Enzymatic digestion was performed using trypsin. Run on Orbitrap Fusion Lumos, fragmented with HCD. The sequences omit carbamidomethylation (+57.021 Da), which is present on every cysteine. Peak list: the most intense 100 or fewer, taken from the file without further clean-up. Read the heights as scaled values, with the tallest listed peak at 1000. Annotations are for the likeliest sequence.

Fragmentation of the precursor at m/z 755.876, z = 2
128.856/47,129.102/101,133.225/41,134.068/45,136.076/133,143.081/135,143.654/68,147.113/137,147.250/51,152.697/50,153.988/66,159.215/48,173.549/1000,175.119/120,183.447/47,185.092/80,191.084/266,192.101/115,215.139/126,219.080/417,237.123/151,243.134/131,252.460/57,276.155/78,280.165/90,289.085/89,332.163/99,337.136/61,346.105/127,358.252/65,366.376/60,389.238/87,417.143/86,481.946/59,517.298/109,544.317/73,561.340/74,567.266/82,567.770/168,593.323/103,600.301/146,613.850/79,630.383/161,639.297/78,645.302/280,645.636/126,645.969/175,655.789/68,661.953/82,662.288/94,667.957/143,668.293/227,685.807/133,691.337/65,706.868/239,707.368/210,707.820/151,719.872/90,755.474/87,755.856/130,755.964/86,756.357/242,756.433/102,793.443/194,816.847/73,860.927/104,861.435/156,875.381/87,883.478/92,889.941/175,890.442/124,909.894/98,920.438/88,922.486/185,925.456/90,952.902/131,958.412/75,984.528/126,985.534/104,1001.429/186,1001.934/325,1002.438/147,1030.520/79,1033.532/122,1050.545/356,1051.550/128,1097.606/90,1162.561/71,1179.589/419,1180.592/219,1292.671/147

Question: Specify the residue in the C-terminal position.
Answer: It is lysine (K).

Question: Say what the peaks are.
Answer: 147.11 y1+, 276.16 y2+, 389.24 y3+, 517.30 y4+, 630.38 y5+, 793.44 y6+, 922.49 y7+, 1050.55 y8+, 1179.59 y9+, 1292.67 y10+, 219.08 b2+, 332.16 b3+, 129.10 y1-H2O+, 1162.56 y9-NH3+, 191.08 a2+, 136.08 Imm-Y, 1051.55 y8+ isotope, 1180.59 y9+ isotope

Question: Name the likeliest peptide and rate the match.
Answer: SMIEQEYLQIEK [almost certain]

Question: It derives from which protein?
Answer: Tudor domain-containing protein 7 (Tdrd7, Q8K1H1), residues 416 to 427.